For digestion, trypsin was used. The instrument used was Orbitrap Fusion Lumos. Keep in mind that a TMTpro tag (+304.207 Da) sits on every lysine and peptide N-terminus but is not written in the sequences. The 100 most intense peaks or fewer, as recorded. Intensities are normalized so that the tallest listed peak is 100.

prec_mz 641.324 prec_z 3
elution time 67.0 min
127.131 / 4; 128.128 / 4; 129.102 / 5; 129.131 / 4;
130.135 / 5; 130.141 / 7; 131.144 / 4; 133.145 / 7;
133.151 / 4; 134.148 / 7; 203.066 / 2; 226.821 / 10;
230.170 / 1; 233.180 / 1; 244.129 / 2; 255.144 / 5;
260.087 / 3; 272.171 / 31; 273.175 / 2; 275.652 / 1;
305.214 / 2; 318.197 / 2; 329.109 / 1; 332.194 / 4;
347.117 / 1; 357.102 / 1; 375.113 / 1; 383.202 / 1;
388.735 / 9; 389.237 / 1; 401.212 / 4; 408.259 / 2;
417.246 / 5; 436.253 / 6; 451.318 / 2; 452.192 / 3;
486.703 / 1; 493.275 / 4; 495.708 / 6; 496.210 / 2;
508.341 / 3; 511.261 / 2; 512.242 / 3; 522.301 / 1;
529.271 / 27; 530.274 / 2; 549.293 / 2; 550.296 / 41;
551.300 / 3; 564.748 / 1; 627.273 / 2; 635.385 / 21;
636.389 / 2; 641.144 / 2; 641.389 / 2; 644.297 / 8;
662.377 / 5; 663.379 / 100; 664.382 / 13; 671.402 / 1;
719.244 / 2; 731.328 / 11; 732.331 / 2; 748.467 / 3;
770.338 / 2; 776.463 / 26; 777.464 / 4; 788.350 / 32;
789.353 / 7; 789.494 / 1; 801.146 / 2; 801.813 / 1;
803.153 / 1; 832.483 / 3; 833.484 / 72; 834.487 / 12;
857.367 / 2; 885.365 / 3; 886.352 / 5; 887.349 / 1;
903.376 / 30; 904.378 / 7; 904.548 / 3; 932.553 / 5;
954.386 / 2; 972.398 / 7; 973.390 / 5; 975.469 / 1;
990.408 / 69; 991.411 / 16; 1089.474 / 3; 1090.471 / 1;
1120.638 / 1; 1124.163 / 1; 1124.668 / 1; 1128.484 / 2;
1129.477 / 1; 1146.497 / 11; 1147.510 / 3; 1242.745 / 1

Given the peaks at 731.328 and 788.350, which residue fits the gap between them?
The peaks are 57.022 apart, matching glycine (G) with residue mass 57.021.

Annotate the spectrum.
* 272.171 = y2
* 401.212 = y3
* 529.271 = y4
* 644.297 = y5
* 731.328 = y6
* 788.350 = y7
* 903.376 = y8
* 452.192 = y8^2
* 990.408 = y9
* 495.708 = y9^2
* 1089.474 = y10
* 1146.497 = y11
* 436.253 = b1
* 493.275 = b2
* 550.296 = b3
* 663.379 = b4
* 776.463 = b5
* 833.484 = b6
* 932.553 = b7
* 255.144 = y2-NH3
* 383.202 = y3-H2O
* 511.261 = y4-H2O
* 512.242 = y4-NH3
* 627.273 = y5-NH3
* 770.338 = y7-H2O
* 885.365 = y8-H2O
* 886.352 = y8-NH3
* 972.398 = y9-H2O
* 486.703 = y9-H2O^2
* 1128.484 = y11-H2O
* 564.748 = y11-H2O^2
* 408.259 = a1
* 522.301 = a3
* 635.385 = a4
* 748.467 = a5
* 203.066 = SN[Deamidated] internal
* 244.129 = GVS internal
* 260.087 = SN[Deamidated]G internal
* 347.117 = SN[Deamidated]GS internal
* 375.113 = N[Deamidated]GSD internal
* 305.214 = intact tag
* 127.131 = reporter
* 128.128 = reporter
* 129.131 = reporter
* 130.135 = reporter
* 130.141 = reporter
* 131.144 = reporter
* 133.145 = reporter
* 133.151 = reporter
* 134.148 = reporter
* 273.175 = y2 M+1
* 496.210 = y9^2 M+1
* 530.274 = y4 M+1
* 551.300 = b3 M+1
* 636.389 = a4 M+1
* 664.382 = b4 M+1
* 732.331 = y6 M+1
* 777.464 = b5 M+1
* 789.353 = y7 M+1
* 834.487 = b6 M+1
* 887.349 = y8-NH3 M+1
* 904.378 = y8 M+1
* 991.411 = y9 M+1
* 1090.471 = y10 M+1
* 1129.477 = y11-H2O M+1
* 1147.510 = y11 M+1

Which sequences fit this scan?
MGGLLGVSN[Deamidated]GSDQEPR - 99%